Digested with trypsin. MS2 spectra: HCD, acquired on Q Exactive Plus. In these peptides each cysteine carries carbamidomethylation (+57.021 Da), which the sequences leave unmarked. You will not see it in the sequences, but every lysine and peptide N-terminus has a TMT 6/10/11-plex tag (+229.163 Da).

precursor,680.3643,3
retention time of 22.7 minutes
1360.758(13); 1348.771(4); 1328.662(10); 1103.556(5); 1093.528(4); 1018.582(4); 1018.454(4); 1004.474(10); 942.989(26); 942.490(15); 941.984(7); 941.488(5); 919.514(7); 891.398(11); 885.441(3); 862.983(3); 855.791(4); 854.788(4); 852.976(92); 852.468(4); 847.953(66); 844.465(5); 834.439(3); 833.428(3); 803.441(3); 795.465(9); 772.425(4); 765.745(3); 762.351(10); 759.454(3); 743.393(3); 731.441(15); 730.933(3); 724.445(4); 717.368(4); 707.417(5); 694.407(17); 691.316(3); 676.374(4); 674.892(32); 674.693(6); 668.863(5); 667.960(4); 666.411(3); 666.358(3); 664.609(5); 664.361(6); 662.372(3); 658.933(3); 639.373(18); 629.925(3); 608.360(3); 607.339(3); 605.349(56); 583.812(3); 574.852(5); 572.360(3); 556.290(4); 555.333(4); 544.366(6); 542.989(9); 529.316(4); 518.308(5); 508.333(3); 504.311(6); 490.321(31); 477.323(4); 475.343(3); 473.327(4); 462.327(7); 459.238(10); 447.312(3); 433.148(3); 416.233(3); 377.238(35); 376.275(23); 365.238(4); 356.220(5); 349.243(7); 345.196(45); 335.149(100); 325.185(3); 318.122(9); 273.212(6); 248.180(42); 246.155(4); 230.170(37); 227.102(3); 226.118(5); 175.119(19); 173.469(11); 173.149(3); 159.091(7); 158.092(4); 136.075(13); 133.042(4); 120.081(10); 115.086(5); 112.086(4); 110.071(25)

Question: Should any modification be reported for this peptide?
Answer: Nope.

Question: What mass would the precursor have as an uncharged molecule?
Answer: Computed: 2038.071 Da. Method: (m/z − 1.00728) × 3.

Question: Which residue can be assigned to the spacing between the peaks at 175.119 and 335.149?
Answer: Taking the difference yields 160.030, in agreement with cysteine (C) with carbamidomethylation, residue mass 160.031.

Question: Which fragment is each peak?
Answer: 175.119 -> y1 +R; 335.149 -> y2 +C; 691.316 -> y5 +IQD; 762.351 -> y6 +A; 891.398 -> y7 +E; 1004.474 -> y8 +I; 1103.556 -> y9 +V; 1328.662 -> y11 +PQ; 847.953 -> y14++ +PLR; 345.196 -> b1 +D; 555.333 -> b3 +PL; 356.220 -> b4++ +R; 518.308 -> b7++ +PQV; 574.852 -> b8++ +I; 639.373 -> b9++ +E; 1348.771 -> b10 +A; 674.892 -> b10++; 731.441 -> b11++ +I; 795.465 -> b12++ +Q; 852.976 -> b13++ +D; 158.092 -> y1-NH3; 318.122 -> y2-NH3; 433.148 -> y3-NH3; 694.407 -> b4-NH3; 919.514 -> b6-NH3; 1018.582 -> b7-NH3; 844.465 -> b13-NH3++; 674.693 -> prec-NH3+++; 226.118 -> PQ internal; 325.185 -> PQV internal; 112.086 -> immonium R-NH3; 133.042 -> immonium C(cam); 230.170 -> whole tag

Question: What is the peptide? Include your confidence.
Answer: DPLRPQVIEAIQDCR
Est. probability: 0.99

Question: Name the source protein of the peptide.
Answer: Calcium-transporting ATPase (CTHT_0049840, G0SBD2, Chaetomium thermophilum), residues 736 to 750.